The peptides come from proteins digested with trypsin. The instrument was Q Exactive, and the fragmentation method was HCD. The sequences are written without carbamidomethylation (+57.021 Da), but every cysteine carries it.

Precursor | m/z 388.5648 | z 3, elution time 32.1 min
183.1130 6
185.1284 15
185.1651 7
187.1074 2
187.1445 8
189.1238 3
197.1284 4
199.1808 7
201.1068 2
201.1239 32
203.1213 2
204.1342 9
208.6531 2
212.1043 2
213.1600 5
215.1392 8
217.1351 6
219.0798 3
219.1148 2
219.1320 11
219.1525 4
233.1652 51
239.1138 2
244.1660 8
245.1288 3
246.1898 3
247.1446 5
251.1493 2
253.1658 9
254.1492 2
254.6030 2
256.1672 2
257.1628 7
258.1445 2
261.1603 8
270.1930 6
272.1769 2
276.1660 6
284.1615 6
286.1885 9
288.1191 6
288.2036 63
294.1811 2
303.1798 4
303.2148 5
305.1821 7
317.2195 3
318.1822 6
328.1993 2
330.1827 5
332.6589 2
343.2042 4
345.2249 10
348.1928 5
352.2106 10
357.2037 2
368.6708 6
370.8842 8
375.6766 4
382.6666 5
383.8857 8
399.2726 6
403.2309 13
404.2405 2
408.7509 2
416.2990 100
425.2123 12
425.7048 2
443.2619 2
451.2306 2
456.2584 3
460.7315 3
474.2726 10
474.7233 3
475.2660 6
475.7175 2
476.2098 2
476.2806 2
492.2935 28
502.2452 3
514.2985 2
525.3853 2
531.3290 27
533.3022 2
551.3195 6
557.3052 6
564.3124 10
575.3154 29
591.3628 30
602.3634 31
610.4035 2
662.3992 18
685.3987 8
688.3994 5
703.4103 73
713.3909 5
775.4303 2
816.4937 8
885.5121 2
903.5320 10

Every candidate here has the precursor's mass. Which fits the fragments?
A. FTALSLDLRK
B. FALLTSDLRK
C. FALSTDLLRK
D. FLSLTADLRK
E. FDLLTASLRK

D
Series b and y, matched ions: 4 for A, 5 for B, 4 for C, 12 for D and 3 for E.

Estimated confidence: very high, 99%
Assigned peaks: 183.1130 is int. LS-H2O; 187.1445 is int. LT-CO; 197.1284 is int. LT-H2O; 201.1239 is int. LS; 208.6531 is y3++; 215.1392 is int. LT; 233.1652 is a2+; 257.1628 is y4-H2O++; 261.1603 is b2+; 270.1930 is int. LR; 286.1885 is y2-NH3+; 288.1191 is int. TAD; 303.2148 is y2+; 330.1827 is b3-H2O+; 343.2042 is y6-H2O++; 348.1928 is b3+; 352.2106 is y6++; 399.2726 is y3-NH3+; 408.7509 is y7++; 416.2990 is y3+; 443.2619 is b4-H2O+; 456.2584 is int. ADLR; 514.2985 is y4-NH3+; 531.3290 is y4+; 602.3634 is y5+; 685.3987 is y6-H2O+; 703.4103 is y6+; 816.4937 is y7+; 885.5121 is y8-H2O+; 903.5320 is y8+